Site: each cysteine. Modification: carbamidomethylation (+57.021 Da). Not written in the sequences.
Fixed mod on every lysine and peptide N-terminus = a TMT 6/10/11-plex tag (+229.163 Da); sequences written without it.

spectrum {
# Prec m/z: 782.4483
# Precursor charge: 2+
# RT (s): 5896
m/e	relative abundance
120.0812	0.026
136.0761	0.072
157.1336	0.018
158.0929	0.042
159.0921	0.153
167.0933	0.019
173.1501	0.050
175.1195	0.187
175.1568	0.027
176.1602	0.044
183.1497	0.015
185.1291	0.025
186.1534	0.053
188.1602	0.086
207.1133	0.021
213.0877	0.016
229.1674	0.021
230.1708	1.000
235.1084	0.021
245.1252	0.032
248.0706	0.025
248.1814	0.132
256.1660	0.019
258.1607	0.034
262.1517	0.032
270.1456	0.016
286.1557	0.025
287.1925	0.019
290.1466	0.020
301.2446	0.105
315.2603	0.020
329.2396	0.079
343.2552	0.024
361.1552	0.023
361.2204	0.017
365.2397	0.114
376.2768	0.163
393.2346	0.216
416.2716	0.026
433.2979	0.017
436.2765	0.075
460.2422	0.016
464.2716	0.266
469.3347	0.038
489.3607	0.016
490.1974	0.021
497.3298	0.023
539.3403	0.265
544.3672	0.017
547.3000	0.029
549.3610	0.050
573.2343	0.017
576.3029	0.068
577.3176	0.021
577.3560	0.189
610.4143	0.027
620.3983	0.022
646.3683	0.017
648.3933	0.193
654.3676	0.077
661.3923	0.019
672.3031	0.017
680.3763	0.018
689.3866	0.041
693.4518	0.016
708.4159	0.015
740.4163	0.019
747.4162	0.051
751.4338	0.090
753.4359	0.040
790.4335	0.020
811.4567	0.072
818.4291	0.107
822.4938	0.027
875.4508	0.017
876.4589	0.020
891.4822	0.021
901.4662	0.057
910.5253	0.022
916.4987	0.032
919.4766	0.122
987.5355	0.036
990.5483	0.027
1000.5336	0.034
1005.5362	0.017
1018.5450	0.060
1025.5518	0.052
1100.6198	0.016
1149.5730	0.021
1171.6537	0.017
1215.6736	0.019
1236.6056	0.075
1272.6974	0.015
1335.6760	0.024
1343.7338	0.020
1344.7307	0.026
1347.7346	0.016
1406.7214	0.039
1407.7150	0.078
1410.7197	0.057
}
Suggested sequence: YALAYVDYK
Certainty: 0.99
Also possible: nothing close
Mods: only the fixed ones; Molecular formula: C70[13C]8H116N12[15N]2O19; Monoisotopic mass: 1562.8750 Da; Precursor mass error: +4.5 ppm; Backbone bonds with an ion: 8 of 8; Taxon: Mus musculus; Residues whose order the peaks leave open: none
Fragment assignments:
| m/z | ion |
|---|---|
| 136.0761 | imm Y |
| 230.1708 | whole tag |
| 256.1660 | internal ALA |
| 365.2397 | a1 |
| 376.2768 | y1 |
| 393.2346 | b1 |
| 436.2765 | a2 |
| 464.2716 | b2 |
| 539.3403 | y2 |
| 549.3610 | a3 |
| 577.3560 | b3 |
| 620.3983 | a4 |
| 648.3933 | b4 |
| 654.3676 | y3 |
| 753.4359 | y4 |
| 811.4567 | b5 |
| 910.5253 | b6 |
| 916.4987 | y5 |
| 987.5355 | y6 |
| 1025.5518 | b7 |
| 1100.6198 | y7 |
| 1171.6537 | y8 |

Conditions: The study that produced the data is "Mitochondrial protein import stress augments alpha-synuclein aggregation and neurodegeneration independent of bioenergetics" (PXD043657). Sample source (organism): Mus musculus. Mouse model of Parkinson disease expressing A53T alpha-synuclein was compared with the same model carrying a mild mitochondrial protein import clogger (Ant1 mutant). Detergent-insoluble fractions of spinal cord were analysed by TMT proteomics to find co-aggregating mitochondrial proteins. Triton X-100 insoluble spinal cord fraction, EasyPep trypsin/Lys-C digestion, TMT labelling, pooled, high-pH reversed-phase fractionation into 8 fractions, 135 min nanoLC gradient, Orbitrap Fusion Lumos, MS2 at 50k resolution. The sample: material: spinal cord, Triton X-100 insoluble fraction; extract: 0.5% Triton X-100 insoluble fraction. Digestion: trypsin. Spectrometer: Orbitrap Fusion Lumos.